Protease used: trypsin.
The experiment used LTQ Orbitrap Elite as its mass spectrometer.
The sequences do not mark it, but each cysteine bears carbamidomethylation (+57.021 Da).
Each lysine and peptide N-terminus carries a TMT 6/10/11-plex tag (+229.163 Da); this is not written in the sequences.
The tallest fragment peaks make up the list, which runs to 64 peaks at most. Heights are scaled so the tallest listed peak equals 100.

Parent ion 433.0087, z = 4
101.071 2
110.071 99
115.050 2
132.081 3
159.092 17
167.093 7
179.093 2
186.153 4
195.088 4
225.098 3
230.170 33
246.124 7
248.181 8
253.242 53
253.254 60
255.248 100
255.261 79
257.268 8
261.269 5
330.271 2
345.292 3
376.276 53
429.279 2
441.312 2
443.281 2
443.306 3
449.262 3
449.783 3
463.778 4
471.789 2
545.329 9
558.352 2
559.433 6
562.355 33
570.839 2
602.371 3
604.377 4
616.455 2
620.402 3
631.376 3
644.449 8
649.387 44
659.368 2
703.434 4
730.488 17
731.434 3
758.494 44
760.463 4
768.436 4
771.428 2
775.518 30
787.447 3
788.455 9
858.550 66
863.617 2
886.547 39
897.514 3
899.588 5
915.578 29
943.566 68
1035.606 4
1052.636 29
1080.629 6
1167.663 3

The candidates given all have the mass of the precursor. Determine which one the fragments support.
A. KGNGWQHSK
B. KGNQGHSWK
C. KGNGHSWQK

Pick B, KGNQGHSWK. Matching b and y ions: 3 for A, 9 for B and 3 for C.

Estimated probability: 0.90
Annotated peaks:
mz,ion
376.276,y1
562.355,y2
649.387,y3
644.449,b2
758.494,b3
886.547,b4
943.566,b5
1080.629,b6
1167.663,b7
545.329,y2-NH3
631.376,y3-H2O
768.436,y4-H2O
463.778,b5-NH3++
559.433,a1
616.455,a2
858.550,a4
915.578,a5
1052.636,a6
167.093,internal GH-CO
195.088,internal GH
225.098,internal HS
101.071,immonium Q
110.071,immonium H
159.092,immonium W
230.170,tag ion